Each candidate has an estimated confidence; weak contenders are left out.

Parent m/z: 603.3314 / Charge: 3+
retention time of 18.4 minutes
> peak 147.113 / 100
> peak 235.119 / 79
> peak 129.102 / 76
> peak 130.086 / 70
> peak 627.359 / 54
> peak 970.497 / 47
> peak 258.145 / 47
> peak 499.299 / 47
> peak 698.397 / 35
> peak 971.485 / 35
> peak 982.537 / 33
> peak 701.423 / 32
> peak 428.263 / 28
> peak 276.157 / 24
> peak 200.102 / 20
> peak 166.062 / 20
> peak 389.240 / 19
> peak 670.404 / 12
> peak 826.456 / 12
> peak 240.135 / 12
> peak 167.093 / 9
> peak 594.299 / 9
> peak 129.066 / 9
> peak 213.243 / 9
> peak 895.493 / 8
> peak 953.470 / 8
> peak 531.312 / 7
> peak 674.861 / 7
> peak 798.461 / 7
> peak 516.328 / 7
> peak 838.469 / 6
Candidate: RSALAQAQSGHVAAALEK
P(correct): 0.99
PTMs: none
Chemical formula: C76H130N26O25
Error: +1.3 ppm
Explained intensity: 78%
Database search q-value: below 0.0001
Measured neutral mass: 1806.972 Da
Residues whose order the peaks leave open: R1-L4, V12-A13
Peak identities:
> peak 147.113 / 100 [y1]
> peak 235.119 / 79 [unknown]
> peak 129.102 / 76 [y1-H2O]
> peak 130.086 / 70 [y1-NH3]
> peak 627.359 / 54 [b6]
> peak 970.497 / 47 [b10]
> peak 258.145 / 47 [y2-H2O]
> peak 499.299 / 47 [b5]
> peak 698.397 / 35 [b7]
> peak 971.485 / 35 [unknown]
> peak 982.537 / 33 [y10]
> peak 701.423 / 32 [y7]
> peak 428.263 / 28 [b4]
> peak 276.157 / 24 [y2]
> peak 200.102 / 20 [internal AQ]
> peak 166.062 / 20 [unknown]
> peak 389.240 / 19 [y3]
> peak 670.404 / 12 [a7]
> peak 826.456 / 12 [b8]
> peak 240.135 / 12 [unknown]
> peak 167.093 / 9 [unknown]
> peak 594.299 / 9 [unknown]
> peak 129.066 / 9 [unknown]
> peak 213.243 / 9 [unknown]
> peak 895.493 / 8 [y9]
> peak 953.470 / 8 [b10-NH3]
> peak 531.312 / 7 [y5]
> peak 674.861 / 7 [b14++]
> peak 798.461 / 7 [a8]
> peak 516.328 / 7 [unknown]
> peak 838.469 / 6 [unknown]

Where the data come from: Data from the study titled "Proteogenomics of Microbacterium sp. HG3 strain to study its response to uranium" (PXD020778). Sample from Microbacterium sp. Recorded for this sample: strain: HG3. Protease for the digest: trypsin. Recorded on Q Exactive HF.